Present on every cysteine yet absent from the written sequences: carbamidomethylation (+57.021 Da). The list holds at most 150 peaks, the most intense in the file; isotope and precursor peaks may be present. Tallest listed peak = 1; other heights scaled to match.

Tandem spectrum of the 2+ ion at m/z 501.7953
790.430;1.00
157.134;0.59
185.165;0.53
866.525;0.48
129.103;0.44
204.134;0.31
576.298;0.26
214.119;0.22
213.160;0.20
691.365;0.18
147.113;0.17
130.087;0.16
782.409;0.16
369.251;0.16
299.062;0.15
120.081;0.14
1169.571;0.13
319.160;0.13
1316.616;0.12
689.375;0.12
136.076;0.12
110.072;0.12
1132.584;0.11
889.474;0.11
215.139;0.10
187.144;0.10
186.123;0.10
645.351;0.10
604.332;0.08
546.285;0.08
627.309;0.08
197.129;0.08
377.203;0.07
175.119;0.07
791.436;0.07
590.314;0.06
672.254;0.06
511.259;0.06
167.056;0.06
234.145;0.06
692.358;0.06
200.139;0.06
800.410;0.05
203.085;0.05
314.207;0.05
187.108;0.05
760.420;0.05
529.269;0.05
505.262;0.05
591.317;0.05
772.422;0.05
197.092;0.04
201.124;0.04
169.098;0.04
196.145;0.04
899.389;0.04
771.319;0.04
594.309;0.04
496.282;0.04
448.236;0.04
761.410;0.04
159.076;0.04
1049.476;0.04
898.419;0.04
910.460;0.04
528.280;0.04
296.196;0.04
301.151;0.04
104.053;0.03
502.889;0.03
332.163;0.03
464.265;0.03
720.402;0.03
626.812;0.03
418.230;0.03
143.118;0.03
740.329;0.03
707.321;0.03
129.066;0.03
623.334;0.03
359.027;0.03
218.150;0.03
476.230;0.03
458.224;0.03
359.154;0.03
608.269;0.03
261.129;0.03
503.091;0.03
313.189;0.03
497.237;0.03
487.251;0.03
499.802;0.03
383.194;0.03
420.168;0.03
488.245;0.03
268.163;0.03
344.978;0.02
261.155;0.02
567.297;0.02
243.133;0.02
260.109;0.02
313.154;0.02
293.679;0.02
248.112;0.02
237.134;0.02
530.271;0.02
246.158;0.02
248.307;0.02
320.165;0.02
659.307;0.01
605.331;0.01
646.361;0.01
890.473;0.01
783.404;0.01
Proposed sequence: LVTLAQTEK
Confidence in the match: 0.99
Calculated monoisotopic mass: 1001.5757 Da
Precursor error: +0.3 ppm
Intensity explained: 33%
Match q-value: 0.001
Protein match: Ribosome assembly factor mrt4 (MRT4, Q5AC00)
Position in protein: 9-17
Taxon: Candida albicans
Residues whose order the peaks leave open: L1-V2, T7-E8
Annotated peaks:
147.113 → y(1)
377.203 → y(3)
505.262 → y(4)
576.298 → y(5)
790.430 → y(7)
213.160 → b(2)
314.207 → b(3)
129.103 → y(1)-H2O
130.087 → y(1)-NH3
487.251 → y(4)-H2O
772.422 → y(7)-H2O
296.196 → b(3)-H2O
185.165 → a(2)
301.151 → internal AQT
313.189 → internal LAQ
359.154 → internal QTE
791.436 → y(7) M+1
Probable second peptide in the scan: AIM(+15.99)MQQHVQVDGK, charge 3, m/z 500.91; its peaks: y(2) 204.134, y(3) 319.160, b(3) 332.163, y(4) 418.230, y(5) 546.285, y(10) 1169.571, y(11) 1316.616

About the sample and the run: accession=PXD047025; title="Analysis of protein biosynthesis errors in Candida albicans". The analysed material came from Candida albicans. Conditions of this sample: strain: T0; genotype: wild type; material: cells; medium: YPD; time: exponential phase (OD 1.0-1.5). Protease: trypsin. The instrument was Q Exactive.